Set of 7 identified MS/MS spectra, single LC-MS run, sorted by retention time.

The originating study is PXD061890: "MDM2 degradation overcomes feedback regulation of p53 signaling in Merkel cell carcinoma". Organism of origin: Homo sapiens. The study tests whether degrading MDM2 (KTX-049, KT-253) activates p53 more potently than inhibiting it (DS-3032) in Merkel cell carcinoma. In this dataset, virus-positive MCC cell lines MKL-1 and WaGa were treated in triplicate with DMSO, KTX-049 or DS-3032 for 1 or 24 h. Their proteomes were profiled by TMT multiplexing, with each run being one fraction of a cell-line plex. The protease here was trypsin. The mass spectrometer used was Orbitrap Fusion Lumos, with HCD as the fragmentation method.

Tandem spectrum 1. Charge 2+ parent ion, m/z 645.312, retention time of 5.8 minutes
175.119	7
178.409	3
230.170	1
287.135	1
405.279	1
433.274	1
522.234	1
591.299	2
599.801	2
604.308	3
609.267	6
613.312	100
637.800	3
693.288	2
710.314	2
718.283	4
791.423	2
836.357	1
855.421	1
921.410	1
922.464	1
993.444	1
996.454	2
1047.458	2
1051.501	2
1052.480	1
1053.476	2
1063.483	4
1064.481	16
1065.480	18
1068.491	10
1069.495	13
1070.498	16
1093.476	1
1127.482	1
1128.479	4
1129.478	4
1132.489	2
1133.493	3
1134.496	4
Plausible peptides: {"[+304.2071]-GAM[+15.9949]TSSMER": "90%"}
Elemental formula: C44[13C]7H89N13[15N]2O19S2
Calculated mass: 1288.6076 Da
Protein's organism: Homo sapiens
Residues whose order the peaks leave open: G1-A2, M7-E8
Matched peaks: y1 175.119, y4 522.234, y5 609.267, y6 710.314, b2 433.274, b6 855.421, y2-17 287.135, y6-17 693.288, b6-64 791.423, b7-64 922.464, b8-64 1051.501, a2 405.279, precursor-64(2+) 613.312

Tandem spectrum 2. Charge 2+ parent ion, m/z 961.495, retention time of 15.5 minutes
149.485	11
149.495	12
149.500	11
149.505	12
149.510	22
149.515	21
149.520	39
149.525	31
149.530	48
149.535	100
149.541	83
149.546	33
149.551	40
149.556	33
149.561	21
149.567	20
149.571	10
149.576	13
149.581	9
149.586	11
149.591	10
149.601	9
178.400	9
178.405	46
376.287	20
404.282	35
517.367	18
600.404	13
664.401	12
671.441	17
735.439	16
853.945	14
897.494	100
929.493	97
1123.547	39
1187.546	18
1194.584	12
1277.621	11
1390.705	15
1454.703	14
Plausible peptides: {"[+304.2071]-VLM[+15.9949]APPSM[+15.9949]VNNEQR": "90%"}
Elemental formula: C74[13C]7H137N21[15N]2O26S2
Calculated mass: 1920.9722 Da
Protein's organism: Homo sapiens
Residues whose order the peaks leave open: P5-R14
Matched peaks: y10 1187.546, b1 404.282, b2 517.367, b3 664.401, b4 735.439, y10-64 1123.547, y11-64 1194.584, y13-64 1454.703, b3-64 600.404, b4-64 671.441, a1 376.287, precursor-64(2+) 929.493

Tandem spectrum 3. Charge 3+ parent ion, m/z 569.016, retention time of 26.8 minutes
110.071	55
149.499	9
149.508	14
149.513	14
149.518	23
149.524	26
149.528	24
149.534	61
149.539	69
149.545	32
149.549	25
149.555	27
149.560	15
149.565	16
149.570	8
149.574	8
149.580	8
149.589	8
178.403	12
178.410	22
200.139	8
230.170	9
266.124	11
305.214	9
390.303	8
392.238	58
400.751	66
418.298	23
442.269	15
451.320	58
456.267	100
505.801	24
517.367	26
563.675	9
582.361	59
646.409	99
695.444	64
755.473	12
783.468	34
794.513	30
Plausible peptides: {"[+304.2071]-IVEHQVLMK[+304.2071]": "99%"}
Elemental formula: C65[13C]14H135N15[15N]4O19S
Calculated mass: 1704.0253 Da
Protein's organism: Homo sapiens
Residues whose order the peaks leave open: none
Matched peaks: y1 451.320, y2 582.361, y3 695.444, y4 794.513, b1 418.298, b2 517.367, b3 646.409, b4 783.468, b4(2+) 392.238, b5(2+) 456.267, b6(2+) 505.801, a1 390.303, a4 755.473, internal HQ 266.124, imm(H) 110.071, whole tag 305.214

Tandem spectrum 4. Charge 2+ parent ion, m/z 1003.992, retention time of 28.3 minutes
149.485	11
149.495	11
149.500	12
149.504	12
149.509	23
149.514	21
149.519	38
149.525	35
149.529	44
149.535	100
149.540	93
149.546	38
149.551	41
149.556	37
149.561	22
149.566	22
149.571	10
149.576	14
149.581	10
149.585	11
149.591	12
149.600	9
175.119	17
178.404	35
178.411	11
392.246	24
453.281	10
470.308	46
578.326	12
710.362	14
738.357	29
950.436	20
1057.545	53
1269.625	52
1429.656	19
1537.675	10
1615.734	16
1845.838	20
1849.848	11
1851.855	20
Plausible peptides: {"[+304.2071]-SWC[+57.0215]PDC[+57.0215]VQAEPVVR": "90%"}
Elemental formula: C80[13C]7H136N22[15N]2O26S2
Calculated mass: 2005.9675 Da
Protein's organism: Homo sapiens
Residues whose order the peaks leave open: P4-D5, C6-E10, P11-V13
Matched peaks: y1 175.119, y4 470.308, y9 1057.545, y11 1269.625, y12 1429.656, y13 1615.734, b1 392.246, b2 578.326, b3 738.357, b5 950.436, b10 1537.675, y4-17 453.281, a3 710.362

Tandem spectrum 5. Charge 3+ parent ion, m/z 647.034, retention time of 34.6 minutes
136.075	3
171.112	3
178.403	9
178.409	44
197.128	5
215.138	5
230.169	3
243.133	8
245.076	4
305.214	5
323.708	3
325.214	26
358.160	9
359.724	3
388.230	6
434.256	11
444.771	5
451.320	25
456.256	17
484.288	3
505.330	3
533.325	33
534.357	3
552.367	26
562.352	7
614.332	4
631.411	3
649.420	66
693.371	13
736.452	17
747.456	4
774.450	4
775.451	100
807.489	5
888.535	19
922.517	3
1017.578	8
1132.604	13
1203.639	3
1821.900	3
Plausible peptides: {"[+304.2071]-EVIEIEDASPTK[+304.2071]": "99%"}
Elemental formula: C73[13C]14H145N15[15N]4O29
Calculated mass: 1938.0807 Da
Protein's organism: Homo sapiens
Residues whose order the peaks leave open: I3-E4
Matched peaks: y1 451.320, y2 552.367, y3 649.420, y3(2+) 325.214, y4 736.452, y5 807.489, y6 922.517, b1 434.256, b2 533.325, b4 775.451, b5 888.535, b6 1017.578, b7 1132.604, b8 1203.639, y2-18 534.357, y3-18 631.411, y4-18(2+) 359.724, a2 505.330, a4 747.456, internal IE-28 215.138, internal IE 243.133, internal ED 245.076, internal IED 358.160, whole tag 305.214

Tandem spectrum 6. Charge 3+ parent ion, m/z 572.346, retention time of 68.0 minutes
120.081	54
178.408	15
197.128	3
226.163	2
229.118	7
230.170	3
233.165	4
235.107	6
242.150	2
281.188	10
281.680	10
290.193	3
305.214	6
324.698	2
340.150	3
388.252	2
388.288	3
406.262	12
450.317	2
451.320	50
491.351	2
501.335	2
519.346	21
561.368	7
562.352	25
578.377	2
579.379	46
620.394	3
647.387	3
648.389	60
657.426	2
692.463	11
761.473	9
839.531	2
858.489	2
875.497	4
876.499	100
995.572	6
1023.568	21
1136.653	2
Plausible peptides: {"[+304.2071]-TIEIDFLQK[+304.2071]": "99%"}
Elemental formula: C67[13C]14H133N13[15N]4O22
Calculated mass: 1714.0162 Da
Protein's organism: Homo sapiens
Residues whose order the peaks leave open: none
Matched peaks: y1 451.320, y1(2+) 226.163, y2 579.379, y2(2+) 290.193, y3 692.463, y4 839.531, b1 406.262, b2 519.346, b3 648.389, b4 761.473, b5 876.499, b6 1023.568, b7 1136.653, y2-18 561.368, y2-17 562.352, y2-17(2+) 281.680, b2-18 501.335, b5-18 858.489, a2 491.351, a3 620.394, a6 995.572, internal ID 229.118, internal LQ 242.150, imm(F) 120.081, whole tag 305.214

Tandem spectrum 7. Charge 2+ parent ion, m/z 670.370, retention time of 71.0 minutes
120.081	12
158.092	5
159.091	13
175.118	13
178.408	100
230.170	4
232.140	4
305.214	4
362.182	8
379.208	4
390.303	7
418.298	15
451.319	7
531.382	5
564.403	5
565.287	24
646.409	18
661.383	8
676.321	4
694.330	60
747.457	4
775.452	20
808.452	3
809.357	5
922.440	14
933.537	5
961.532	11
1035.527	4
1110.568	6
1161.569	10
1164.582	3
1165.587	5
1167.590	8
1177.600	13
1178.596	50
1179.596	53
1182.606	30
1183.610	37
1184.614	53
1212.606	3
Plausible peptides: {"[+304.2071]-ILDEWFGR": "99%"}
Elemental formula: C57[13C]7H95N13[15N]2O16
Calculated mass: 1338.7257 Da
Protein's organism: Homo sapiens
Residues whose order the peaks leave open: none
Matched peaks: y1 175.118, y2 232.140, y3 379.208, y4 565.287, y5 694.330, y6 809.357, y7 922.440, b1 418.298, b2 531.382, b3 646.409, b4 775.452, b5 961.532, y1-17 158.092, y3-17 362.182, y5-18 676.321, a1 390.303, a4 747.457, a5 933.537, imm(F) 120.081, imm(W) 159.091, whole tag 305.214